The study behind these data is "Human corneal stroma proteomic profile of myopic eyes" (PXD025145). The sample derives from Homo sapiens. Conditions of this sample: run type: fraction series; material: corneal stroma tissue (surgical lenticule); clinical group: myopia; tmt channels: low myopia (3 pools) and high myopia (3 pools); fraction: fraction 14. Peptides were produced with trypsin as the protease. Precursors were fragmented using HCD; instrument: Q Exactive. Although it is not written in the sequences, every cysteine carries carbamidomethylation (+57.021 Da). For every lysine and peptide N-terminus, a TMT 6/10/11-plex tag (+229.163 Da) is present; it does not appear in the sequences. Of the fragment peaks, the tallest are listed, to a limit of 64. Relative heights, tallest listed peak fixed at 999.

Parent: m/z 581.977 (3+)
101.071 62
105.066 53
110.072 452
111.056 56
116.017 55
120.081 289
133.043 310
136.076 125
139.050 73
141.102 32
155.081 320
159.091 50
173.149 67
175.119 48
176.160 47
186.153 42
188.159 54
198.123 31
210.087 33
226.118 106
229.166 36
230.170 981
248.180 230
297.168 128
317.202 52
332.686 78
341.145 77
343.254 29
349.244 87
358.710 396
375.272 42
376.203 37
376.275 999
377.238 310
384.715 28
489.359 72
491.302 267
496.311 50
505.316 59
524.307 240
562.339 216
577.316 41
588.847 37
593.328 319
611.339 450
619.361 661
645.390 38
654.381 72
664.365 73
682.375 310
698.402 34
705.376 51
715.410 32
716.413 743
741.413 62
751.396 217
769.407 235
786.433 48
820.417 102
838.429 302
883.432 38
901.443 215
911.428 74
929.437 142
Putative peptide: FFSASCVPGADK, 99%
Calculated mass: 1742.9067 Da
Explained intensity: 75%
Source protein: Lactotransferrin (LTF, P02788)
Position in protein: 171-182
Protein's organism: Homo sapiens
Precursor neutral mass: 1742.909 Da
Peak identities: y1 at 376.275, y2 at 491.302, y3 at 562.339, y4 at 619.361, y5 at 716.413, y5++ at 358.710, b1 at 377.238, b2 at 524.307, b3 at 611.339, b4 at 682.375, b5 at 769.407, b6 at 929.437, y5-H2O at 698.402, b3-H2O at 593.328, b4-H2O at 664.365, b5-H2O at 751.396, b6-H2O at 911.428, a1 at 349.244, a2 at 496.311, a4 at 654.381, a5 at 741.413, a6 at 901.443, internal-PG at 155.081, internal-PGA at 226.118, internal-PGAD at 341.145, imm(F) at 120.081, imm(C(cam)) at 133.043, tag ion at 230.170